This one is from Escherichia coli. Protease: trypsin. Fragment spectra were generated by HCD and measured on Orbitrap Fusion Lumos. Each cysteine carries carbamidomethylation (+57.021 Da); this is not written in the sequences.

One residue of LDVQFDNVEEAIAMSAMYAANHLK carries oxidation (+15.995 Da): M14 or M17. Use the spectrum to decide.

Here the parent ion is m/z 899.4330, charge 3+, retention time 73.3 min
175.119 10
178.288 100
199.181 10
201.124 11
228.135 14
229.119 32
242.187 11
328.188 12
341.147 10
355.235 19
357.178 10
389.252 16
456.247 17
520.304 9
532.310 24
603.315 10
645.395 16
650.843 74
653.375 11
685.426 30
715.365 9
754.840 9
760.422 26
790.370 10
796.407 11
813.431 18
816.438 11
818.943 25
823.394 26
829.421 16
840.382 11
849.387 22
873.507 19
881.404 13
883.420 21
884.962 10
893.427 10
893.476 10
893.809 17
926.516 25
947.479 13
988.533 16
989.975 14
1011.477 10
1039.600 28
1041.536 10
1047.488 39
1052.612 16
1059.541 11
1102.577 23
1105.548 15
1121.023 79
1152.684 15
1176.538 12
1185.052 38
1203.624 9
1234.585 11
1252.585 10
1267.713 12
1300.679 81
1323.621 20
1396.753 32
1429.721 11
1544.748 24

The modification resides on M14; written in full, LDVQFDNVEEAIAM[Oxidation]SAMYAANHLK. For y8 at 947.479 and y10 at 1105.548, M14 gives a match and placement on M17 gives none.

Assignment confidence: 99%
What each peak is:
201.124: a2
229.119: b2
242.187: y2-H2O
328.188: b3
456.247: b4
603.315: b5
653.375: y6
790.370: y21(3+)
816.438: y7
823.394: y22(3+)
883.420: y16(2+)
893.427: prec-H2O(3+)
947.479: y8
989.975: y18(2+)
1047.488: y19(2+)
1105.548: y10
1121.023: y20(2+)
1176.538: y21-NH3(2+)
1185.052: y21(2+)
1234.585: y22(2+)
1252.585: y11
1323.621: y12